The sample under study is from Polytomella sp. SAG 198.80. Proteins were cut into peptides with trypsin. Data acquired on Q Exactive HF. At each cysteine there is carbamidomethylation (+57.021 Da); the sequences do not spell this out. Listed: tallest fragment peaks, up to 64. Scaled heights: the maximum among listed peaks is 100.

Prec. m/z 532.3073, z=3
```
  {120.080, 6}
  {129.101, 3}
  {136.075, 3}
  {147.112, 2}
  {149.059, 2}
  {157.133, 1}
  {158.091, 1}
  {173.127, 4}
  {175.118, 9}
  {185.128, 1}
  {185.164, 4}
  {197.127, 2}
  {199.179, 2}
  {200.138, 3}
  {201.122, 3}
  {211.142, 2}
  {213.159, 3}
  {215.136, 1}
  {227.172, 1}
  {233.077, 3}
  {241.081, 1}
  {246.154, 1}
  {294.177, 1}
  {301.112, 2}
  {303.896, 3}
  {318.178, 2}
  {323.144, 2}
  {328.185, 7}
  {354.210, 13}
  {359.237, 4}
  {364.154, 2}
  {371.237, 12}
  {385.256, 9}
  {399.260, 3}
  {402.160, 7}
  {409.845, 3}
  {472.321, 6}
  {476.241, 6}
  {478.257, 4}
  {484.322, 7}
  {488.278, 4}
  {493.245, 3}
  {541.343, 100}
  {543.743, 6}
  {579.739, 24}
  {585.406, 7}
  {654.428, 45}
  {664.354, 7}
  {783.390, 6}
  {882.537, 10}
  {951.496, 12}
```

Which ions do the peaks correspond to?
y1-NH3	158.091
internal VT-CO	173.127
y1	175.118
a2	185.164
internal PV	197.127
internal VT	201.122
internal LP	211.142
b2	213.159
internal GQD	301.112
b3	328.185
y3-NH3	354.210
y3	371.237
internal TGQD	402.160
y4	484.322
y5	541.343
y6	654.428
y8	882.537

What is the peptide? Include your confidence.
VLDVTGQDLIGLPVR (prob. 99%)